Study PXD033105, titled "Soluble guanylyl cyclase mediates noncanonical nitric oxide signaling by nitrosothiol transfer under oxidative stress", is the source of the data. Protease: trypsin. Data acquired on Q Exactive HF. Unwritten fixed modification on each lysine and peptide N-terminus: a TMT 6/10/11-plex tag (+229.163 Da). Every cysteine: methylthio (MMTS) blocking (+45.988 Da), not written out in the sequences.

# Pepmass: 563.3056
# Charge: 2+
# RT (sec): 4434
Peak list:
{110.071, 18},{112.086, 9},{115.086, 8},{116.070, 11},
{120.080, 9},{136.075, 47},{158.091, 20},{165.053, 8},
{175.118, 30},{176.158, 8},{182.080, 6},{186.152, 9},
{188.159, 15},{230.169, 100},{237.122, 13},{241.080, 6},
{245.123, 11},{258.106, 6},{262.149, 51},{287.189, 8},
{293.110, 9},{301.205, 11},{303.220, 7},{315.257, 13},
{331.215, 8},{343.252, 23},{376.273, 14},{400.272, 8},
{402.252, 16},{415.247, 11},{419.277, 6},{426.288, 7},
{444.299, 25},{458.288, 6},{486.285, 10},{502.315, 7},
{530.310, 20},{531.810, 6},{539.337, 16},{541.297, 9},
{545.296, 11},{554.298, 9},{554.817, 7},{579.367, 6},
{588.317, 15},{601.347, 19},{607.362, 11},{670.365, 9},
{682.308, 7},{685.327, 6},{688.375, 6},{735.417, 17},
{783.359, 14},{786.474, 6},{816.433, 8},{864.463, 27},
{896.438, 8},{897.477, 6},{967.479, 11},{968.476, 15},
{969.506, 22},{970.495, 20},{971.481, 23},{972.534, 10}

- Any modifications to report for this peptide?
  The answer is no.

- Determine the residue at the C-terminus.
  R, arginine.

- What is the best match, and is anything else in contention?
  LTYQESR, near certain

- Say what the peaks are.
  y1+ 175.12
y2+ 262.15
y5+ 682.31
y6+ 783.36
b1+ 343.25
b2+ 444.30
b3+ 607.36
b4+ 735.42
b5+ 864.46
y1-NH3+ 158.09
y2-NH3+ 245.12
b2-H2O+ 426.29
a1+ 315.26
a3+ 579.37
parent-H2O++ 554.30
Imm-R-NH3 112.09
Imm-Y 136.08
whole tag 230.17

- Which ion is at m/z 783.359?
  Assignment for m/z 783.359: y6+, i.e. the last 6 residues (TYQESR), charge 1+.